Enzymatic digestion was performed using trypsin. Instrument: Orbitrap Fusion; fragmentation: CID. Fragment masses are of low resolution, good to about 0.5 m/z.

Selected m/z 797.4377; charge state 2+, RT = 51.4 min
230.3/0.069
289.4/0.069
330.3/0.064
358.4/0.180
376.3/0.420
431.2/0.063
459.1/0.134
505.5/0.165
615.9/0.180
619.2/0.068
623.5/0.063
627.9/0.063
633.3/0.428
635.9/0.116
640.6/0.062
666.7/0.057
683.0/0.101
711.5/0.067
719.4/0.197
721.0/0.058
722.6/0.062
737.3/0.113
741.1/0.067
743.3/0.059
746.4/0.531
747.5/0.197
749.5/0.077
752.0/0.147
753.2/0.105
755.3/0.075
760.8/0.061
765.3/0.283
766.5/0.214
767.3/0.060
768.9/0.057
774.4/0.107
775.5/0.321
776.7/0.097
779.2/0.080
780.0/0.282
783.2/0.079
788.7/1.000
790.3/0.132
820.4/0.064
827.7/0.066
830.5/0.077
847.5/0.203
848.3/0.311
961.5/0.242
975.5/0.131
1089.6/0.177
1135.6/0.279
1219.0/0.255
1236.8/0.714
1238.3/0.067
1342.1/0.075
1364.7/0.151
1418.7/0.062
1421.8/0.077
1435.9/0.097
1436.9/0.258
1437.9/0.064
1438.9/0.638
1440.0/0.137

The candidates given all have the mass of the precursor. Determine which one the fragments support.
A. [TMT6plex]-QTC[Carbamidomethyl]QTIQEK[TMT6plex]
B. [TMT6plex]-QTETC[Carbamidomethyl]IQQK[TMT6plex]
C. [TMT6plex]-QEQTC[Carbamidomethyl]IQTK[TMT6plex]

Option: A; peptide: [TMT6plex]-QTC[Carbamidomethyl]QTIQEK[TMT6plex]. Matches among the b and y ions: 15 for A, 7 for B and 5 for C.

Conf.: 99%
Assignments: prec-18(2+) = 788.7; y8 = 1236.8; y4 = 746.4; y3 = 633.3; y1 = 376.3; b5 = 848.3; y7 = 1135.6; b6 = 961.5; y5 = 847.5; a4 = 719.4; b1 = 358.4; b7 = 1089.6; y2 = 505.5; b2 = 459.1; y6 = 975.5; a1 = 330.3; a5 = 820.4; a2 = 431.2